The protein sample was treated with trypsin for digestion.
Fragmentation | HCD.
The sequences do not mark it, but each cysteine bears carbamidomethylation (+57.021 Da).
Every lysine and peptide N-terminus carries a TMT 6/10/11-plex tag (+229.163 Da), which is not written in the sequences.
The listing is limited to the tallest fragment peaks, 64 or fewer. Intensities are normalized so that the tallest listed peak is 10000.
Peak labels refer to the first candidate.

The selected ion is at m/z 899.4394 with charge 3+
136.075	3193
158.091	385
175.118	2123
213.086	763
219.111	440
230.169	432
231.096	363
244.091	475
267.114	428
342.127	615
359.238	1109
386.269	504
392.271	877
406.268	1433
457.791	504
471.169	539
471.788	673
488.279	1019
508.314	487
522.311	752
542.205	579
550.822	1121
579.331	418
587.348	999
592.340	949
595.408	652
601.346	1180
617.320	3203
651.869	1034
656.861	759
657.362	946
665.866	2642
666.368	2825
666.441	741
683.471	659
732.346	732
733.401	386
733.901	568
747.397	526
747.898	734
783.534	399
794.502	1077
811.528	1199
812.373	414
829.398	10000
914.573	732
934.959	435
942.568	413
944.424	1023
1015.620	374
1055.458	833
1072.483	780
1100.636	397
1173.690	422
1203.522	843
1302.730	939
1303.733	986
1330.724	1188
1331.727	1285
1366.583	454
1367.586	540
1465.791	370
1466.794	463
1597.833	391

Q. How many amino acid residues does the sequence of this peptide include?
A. 21 residues.

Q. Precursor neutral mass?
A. Neutral mass = 3 × (m/z − 1.00728) = 2695.296 Da.

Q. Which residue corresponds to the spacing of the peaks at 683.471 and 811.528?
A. Spacing 128.057 -> glutamine (Q), residue mass 128.059.

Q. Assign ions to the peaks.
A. y1 175.12, y3 359.24, y4 488.28, y5 617.32, y6 732.35, y7 829.40, y8 944.42, y9 1072.48, y10 1203.52, y11 1366.58, b1 386.27, b4 683.47, b5 811.53, b5++ 406.27, b6 942.57, b6++ 471.79, b7++ 522.31, b8 1100.64, b8++ 550.82, b9++ 601.35, b10 1330.72, b10++ 665.87, b11++ 747.40, y1-NH3 158.09, y7-NH3 812.37, y9-NH3 1055.46, b3-NH3 595.41, b4-NH3 666.44, b5-NH3 794.50, b9-H2O++ 592.34, b10-H2O++ 656.86, a5 783.53, a6 914.57, a10 1302.73, internal DP 213.09, internal TE 231.10, internal QD 244.09, internal PDE 342.13, internal PDEE 471.17, internal PDEEA 542.21, Imm-Y 136.08, whole tag 230.17, b10-H2O++ isotope 657.36, b10++ isotope 666.37, b11++ isotope 747.90, a10 isotope 1303.73, b10 isotope 1331.73, y11 isotope 1367.59

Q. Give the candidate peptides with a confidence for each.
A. RILAQMTGTEYMQDPDEEALR (0.99)

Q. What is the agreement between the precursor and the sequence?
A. The m/z calculates to 899.4456, so the error is -6.8 ppm.

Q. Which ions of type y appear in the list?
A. y1, y3, y4, y5, y6, y7, y8, y9, y10 and y11.